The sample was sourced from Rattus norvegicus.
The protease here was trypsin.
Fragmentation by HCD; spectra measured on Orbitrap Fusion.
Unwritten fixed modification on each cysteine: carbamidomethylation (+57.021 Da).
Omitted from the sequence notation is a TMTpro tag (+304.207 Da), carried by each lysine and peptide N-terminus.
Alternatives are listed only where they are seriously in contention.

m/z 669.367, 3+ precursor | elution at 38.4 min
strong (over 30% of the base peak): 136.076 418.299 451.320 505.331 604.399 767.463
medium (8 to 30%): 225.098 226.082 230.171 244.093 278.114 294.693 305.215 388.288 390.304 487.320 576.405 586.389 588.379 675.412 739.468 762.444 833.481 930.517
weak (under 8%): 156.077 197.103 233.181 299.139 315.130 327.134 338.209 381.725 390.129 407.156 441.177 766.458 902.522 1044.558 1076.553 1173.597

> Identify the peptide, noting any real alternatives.
ISVYYNEASSHK
How sure: confident

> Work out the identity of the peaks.
136.076 imm(Y), 451.320 y1+, 767.463 b4+, 604.399 b3+, 418.299 b1+, 505.331 b2+, 588.379 y2+, 294.693 y2++, 305.215 whole tag, 586.389 b3-H2O+, 675.412 y3+, 278.114 internal YN, 762.444 y4+, 390.304 a1+, 244.093 internal NE, 576.405 a3+, 487.320 b2-H2O+, 226.082 internal NE-H2O, 225.098 internal SH, 833.481 y5+, 739.468 a4+, 299.139 internal YY-CO, 338.209 y3++, 407.156 internal YNE, 327.134 internal YY, 315.130 internal NEA, 441.177 internal YYN, 381.725 y4++, 197.103 internal SH-CO

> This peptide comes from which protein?
Tubulin beta-3 chain (Tubb3, Q4QRB4), residues 47 to 58.